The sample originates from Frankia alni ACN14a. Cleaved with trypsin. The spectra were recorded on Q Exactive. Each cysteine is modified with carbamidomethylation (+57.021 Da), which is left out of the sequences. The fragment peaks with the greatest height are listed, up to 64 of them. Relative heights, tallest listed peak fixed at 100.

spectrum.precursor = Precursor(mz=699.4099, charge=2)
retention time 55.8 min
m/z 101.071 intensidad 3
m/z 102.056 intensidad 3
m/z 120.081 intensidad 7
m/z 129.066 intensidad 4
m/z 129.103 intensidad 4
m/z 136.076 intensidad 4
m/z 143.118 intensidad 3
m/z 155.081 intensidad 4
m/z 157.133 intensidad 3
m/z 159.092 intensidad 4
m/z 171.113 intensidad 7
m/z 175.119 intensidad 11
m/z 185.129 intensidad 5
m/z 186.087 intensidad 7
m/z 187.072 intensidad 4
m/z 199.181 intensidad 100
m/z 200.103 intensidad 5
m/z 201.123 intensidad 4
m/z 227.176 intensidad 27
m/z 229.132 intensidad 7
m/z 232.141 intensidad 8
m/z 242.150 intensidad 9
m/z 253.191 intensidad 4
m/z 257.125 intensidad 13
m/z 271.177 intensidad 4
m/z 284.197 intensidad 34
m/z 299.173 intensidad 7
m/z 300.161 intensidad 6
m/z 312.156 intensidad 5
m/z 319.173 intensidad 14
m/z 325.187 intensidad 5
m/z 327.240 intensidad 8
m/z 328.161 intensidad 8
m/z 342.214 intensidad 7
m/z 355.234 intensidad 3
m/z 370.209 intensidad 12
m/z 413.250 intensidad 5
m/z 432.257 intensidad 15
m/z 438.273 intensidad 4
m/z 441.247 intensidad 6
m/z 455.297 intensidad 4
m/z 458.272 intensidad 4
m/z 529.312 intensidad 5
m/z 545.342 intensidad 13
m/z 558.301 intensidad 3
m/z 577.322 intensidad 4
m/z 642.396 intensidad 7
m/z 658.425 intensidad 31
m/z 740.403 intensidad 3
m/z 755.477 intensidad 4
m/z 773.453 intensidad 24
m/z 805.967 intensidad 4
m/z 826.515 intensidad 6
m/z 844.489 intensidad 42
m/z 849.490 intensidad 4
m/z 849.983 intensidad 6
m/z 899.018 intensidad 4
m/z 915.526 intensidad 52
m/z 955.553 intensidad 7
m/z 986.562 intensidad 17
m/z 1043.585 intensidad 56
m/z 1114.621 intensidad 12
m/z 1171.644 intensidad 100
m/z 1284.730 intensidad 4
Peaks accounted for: {"1171.64": "y13", "199.18": "a2", "1043.59": "y11", "915.53": "y9", "844.49": "y8", "284.20": "b3", "658.43": "y6", "227.18": "b2", "773.45": "y7", "986.56": "y10", "432.26": "y4", "319.17": "y3", "257.13": "internal GAGA", "545.34": "y5", "1114.62": "y12", "175.12": "y1", "242.15": "internal IGA", "327.24": "a4", "232.14": "y2", "186.09": "internal GAG", "171.11": "internal IG", "299.17": "internal IGAG", "200.10": "internal AGA", "1284.73": "y14", "458.27": "y9^2", "129.07": "internal GA", "577.32": "y13-18^2", "187.07": "internal AD", "101.07": "internal GA-28", "355.23": "b4", "143.12": "internal IG-28"}
Leading candidate: LIGAGAAADLLLSGR - firm, 99%
Precursor mass error: +1.0 ppm | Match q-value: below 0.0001 | Protein match: Acyl-CoA hydratase (FRAAL0884, Q0RSB3) | Position in protein: 159-173 | Organism: Frankia alni | Stretches of unproven order: none
Likely also present: ISELEAILASPVR, 2+, precursor 699.40. Ions: b2 201.12, y5 529.31, y6 642.40, y7 755.48, y8 826.52, y9 955.55